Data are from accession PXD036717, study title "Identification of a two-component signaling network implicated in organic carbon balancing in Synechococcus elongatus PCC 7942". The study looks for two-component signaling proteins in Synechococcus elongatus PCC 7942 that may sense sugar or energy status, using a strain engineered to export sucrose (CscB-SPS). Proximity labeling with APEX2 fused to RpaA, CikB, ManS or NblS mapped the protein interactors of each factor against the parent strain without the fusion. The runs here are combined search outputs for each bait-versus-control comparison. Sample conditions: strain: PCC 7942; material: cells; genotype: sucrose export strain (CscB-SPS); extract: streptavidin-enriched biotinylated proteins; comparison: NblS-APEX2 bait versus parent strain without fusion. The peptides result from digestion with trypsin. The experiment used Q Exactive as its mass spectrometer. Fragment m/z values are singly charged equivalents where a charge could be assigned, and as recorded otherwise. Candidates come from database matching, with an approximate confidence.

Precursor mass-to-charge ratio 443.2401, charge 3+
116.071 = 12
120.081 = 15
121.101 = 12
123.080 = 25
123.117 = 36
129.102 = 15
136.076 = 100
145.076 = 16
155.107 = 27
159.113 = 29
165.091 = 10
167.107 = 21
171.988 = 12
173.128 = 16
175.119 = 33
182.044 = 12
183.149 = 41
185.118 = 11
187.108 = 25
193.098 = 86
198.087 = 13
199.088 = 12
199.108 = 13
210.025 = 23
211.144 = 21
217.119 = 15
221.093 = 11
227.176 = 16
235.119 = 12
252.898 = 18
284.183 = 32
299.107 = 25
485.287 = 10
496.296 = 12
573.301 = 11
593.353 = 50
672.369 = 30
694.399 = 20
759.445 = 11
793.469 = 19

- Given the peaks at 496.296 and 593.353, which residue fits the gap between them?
  gap=97.057; residue=proline (P); residue mass=97.053

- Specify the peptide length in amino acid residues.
  Peptide length = 12 residues.

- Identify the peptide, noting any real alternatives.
  GYQSVVTPHLAR
Confidence: 99%
Alternatives: none

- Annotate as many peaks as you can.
  136.076 is Imm-Y | 175.119 is y1 | 193.098 is a2 | 221.093 is b2 | 496.296 is y4 | 593.353 is y5 | 694.399 is y6 | 793.469 is y7

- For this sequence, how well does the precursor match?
  Using the theoretical m/z of 443.2421, one obtains an error of -4.5 ppm.